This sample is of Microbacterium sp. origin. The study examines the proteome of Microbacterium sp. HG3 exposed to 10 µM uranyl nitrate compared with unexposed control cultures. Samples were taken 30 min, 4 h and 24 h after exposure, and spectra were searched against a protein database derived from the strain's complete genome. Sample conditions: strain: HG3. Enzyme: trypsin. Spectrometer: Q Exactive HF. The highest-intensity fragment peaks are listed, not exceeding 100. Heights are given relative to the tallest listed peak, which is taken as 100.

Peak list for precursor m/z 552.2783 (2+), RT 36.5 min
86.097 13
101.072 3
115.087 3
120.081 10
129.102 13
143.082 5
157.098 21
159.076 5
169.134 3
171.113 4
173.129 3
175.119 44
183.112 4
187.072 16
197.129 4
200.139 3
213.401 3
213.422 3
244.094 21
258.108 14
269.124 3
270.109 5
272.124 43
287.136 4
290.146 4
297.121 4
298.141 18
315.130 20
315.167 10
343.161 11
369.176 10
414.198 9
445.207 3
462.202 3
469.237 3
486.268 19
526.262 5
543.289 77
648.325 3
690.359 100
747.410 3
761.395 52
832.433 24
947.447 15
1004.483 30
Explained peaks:
175.119	y_1
290.146	y_2
486.268	y_4
543.289	y_5
690.359	y_6
761.395	y_7
832.433	y_8
1004.483	y_10
157.098	b_2
272.124	b_3
343.161	b_4
414.198	b_5
469.237	y_4-NH3
526.262	y_5-NH3
129.102	a_2
315.167	a_4
115.087	int. AA-CO
143.082	int. AA
159.076	int. DA-CO
169.134	int. PV-CO
187.072	int. DA
197.129	int. PV
244.094	int. GDA
258.108	int. DAA
315.130	int. GDAA
369.176	int. GPVD
120.081	immonium F
Best hit: VGDAAFGPVDR (confidence 0.99)
Modified residues: none
Elemental formula: C48H74N14O16
Precursor error: +1.2 ppm
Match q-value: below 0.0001
Order taken from the database: P8-V9